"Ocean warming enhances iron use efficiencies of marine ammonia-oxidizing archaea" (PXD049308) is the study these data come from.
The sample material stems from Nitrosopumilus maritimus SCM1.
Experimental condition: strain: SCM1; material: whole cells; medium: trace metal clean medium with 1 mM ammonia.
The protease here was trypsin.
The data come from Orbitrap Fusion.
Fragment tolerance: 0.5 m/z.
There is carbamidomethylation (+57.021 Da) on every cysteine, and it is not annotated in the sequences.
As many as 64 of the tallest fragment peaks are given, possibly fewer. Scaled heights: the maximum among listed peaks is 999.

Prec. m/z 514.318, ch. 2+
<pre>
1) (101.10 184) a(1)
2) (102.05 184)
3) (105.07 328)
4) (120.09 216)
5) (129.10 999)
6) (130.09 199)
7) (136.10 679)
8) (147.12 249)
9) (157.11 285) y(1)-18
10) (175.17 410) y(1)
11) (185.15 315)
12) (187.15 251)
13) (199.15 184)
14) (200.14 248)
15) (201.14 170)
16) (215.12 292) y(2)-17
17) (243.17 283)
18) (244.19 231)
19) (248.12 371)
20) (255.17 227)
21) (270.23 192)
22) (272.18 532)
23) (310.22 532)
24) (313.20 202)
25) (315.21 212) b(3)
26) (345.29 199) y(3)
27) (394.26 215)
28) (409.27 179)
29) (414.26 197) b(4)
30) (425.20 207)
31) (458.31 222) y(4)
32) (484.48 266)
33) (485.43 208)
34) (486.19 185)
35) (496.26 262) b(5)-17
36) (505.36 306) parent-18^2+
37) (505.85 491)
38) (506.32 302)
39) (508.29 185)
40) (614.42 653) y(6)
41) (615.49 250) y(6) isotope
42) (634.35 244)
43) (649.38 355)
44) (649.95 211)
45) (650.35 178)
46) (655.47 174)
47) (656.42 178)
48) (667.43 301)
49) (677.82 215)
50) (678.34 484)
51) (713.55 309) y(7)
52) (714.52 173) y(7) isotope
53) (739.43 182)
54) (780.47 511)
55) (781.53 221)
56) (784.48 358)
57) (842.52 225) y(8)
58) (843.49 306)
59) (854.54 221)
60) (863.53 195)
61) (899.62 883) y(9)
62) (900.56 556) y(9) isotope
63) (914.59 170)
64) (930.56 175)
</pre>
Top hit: KGEVVGLLGR (almost certain)
Chemical formula: C45H82N14O13
Calculated mass: 1026.6186 Da
Cleavages seen: 7 of 9
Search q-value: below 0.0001
Protein match: ABC transporter related (Nmar_0295, A9A407)
Location: 99-108
Protein's organism: Nitrosopumilus maritimus
Measured neutral mass: 1026.621 Da
Stretches of unproven order: V5-G6, L8-G9